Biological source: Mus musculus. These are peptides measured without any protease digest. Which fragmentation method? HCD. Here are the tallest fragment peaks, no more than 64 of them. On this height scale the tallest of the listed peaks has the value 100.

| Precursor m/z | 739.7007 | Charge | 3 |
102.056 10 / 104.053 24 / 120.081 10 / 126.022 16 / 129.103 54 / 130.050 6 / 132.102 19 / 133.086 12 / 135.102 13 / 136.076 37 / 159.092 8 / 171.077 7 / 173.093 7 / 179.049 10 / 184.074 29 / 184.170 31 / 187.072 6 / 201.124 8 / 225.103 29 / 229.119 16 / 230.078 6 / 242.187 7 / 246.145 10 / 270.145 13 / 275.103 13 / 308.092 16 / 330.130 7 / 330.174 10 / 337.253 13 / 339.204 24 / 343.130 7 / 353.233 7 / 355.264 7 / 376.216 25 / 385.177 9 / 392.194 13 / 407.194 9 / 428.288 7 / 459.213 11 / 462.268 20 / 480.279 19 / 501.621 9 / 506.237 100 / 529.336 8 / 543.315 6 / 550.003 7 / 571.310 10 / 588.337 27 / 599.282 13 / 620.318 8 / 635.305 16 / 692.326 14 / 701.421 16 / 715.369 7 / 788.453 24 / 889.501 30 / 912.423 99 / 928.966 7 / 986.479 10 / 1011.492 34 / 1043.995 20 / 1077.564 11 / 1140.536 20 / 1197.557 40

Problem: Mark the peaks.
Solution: 102.056 (a1) | 104.053 (imm. M) | 130.050 (b1) | 132.102 (y1) | 136.076 (imm. Y) | 187.072 (EG internal) | 201.124 (SL internal) | 229.119 (y2-NH3) | 230.078 (DN internal) | 242.187 (LK internal) | 246.145 (y2) | 275.103 (b2-H2O) | 407.194 (PPPD internal) | 428.288 (SLKV internal) | 506.237 (b4) | 571.310 (y5-NH3) | 588.337 (y5) | 599.282 (b11(2+)) | 635.305 (PPPDVE internal) | 701.421 (y6) | 788.453 (y7) | 889.501 (y8) | 912.423 (b8) | 928.966 (b17(2+)) | 986.479 (b18(2+)) | 1011.492 (b9) | 1077.564 (y10) | 1140.536 (b10) | 1197.557 (b11)

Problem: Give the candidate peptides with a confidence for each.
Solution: (+42.01)-SYGRPPPDVEGMTSLKVDNL
Assignment confidence: almost certain, 99%
Next best: nothing close